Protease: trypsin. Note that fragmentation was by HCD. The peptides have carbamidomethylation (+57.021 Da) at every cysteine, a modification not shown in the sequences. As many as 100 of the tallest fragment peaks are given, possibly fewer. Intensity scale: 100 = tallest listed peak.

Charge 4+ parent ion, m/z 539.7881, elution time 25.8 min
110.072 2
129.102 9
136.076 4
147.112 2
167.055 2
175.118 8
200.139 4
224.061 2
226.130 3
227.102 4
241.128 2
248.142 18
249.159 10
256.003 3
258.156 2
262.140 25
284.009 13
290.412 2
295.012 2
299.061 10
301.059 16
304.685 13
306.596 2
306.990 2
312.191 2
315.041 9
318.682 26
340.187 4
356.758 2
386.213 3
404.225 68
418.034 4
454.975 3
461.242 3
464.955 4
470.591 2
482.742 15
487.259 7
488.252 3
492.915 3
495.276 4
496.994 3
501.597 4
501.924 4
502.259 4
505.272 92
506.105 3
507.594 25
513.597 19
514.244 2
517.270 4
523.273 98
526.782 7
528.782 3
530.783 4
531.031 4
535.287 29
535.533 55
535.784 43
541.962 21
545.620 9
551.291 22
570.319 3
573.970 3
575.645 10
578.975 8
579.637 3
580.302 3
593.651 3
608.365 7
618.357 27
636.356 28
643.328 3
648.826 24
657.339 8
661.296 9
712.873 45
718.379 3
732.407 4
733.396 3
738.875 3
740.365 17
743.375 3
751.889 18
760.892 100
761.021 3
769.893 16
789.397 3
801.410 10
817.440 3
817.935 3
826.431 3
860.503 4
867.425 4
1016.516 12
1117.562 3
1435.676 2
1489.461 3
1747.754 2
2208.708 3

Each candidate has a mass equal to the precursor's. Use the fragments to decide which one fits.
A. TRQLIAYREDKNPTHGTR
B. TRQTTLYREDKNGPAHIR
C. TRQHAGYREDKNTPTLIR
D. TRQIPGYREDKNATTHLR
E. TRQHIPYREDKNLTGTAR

E, peptide TRQHIPYREDKNLTGTAR.

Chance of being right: 99%
Matched peaks:
110.07 H immonium
136.08 Y immonium
175.12 y1
241.13 b2-NH3
258.16 b2
262.14 b4++
318.68 b5++
386.21 b3
404.23 y4
487.26 y5-H2O
488.25 y5-NH3
495.28 a4
505.27 y5
507.59 y13+++
513.60 b12+++
523.27 b4
535.29 prec-H2O++++
535.53 prec-NH3++++
535.78 prec-NH3++++ isotope
551.29 b13+++
608.37 a5
618.36 y6
636.36 b5
648.83 b10++
661.30 PYRED internal
712.87 b11++
732.41 y7
751.89 y13-H2O++
760.89 y13++
769.89 b12++
817.44 y14++
817.94 y14++ isotope
826.43 b13++
860.50 y8